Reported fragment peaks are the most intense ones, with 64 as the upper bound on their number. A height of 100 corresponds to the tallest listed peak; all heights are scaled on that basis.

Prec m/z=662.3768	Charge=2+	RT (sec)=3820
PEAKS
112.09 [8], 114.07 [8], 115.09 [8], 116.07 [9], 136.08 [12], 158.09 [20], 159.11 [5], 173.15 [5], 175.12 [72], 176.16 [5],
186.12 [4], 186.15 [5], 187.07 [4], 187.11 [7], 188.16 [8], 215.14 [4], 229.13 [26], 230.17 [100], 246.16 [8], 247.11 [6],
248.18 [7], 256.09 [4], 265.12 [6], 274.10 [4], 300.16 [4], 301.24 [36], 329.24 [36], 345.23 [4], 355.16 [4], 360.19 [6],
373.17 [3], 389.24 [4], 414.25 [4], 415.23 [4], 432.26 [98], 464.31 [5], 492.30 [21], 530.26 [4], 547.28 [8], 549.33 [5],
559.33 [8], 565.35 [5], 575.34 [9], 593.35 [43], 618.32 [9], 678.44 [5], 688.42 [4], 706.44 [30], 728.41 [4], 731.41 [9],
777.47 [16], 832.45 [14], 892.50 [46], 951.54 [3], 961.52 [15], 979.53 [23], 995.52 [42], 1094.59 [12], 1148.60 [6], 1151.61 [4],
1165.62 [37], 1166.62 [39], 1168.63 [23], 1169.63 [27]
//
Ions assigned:
tag ion: 230.17
y4: 432.26
y1: 175.12
b6: 892.50
b3: 593.35
y9: 995.52
a1: 301.24
b1: 329.24
b4: 706.44
y2-17: 229.13
b7: 979.53
b2: 492.30
y1-17: 158.09
b5: 777.47
b7-18: 961.52
y8: 832.45
Imm-Y: 136.08
y7: 731.41
y6: 618.32
b3-18: 575.34
y2: 246.16
y5: 547.28
Imm-R-17: 112.09
int(SV): 187.11
int(YT): 265.12
int(YT-18): 247.11
a3: 565.35
a4: 678.44
int(SV-28): 159.11
a2: 464.31
int(ADS): 274.10
int(TI): 215.14
y3: 345.23
int(ADS-18): 256.09
b4-18: 688.42
y4-17: 415.23
y4-18: 414.25
int(AD): 187.07
int(IAD): 300.16
y5-17: 530.26
int(ADSV): 373.17
a7: 951.54
Likeliest peptide: (tmt)-VYTIADSVAR, probability 99%
Modifications: a TMT 6/10/11-plex tag on the N-terminus; Elemental formula: C56[13C]4H99N14[15N]O18; Monoisotopic mass: 1322.7397 Da; Mass error: -0.5 ppm; Intensity explained: 77%; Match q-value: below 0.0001; Observed mass: 1322.739 Da; Order not shown by the fragments: none

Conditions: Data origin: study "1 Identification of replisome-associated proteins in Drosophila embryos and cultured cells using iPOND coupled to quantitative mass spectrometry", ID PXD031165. The biological source of the sample is Drosophila melanogaster. Conditions of this sample: extract: iPOND streptavidin pull-down of EdU-labelled nascent chromatin; multiplexed conditions: EdU pulse and thymidine chase replicates. Protease for the digest: trypsin. Fragmentation type: HCD.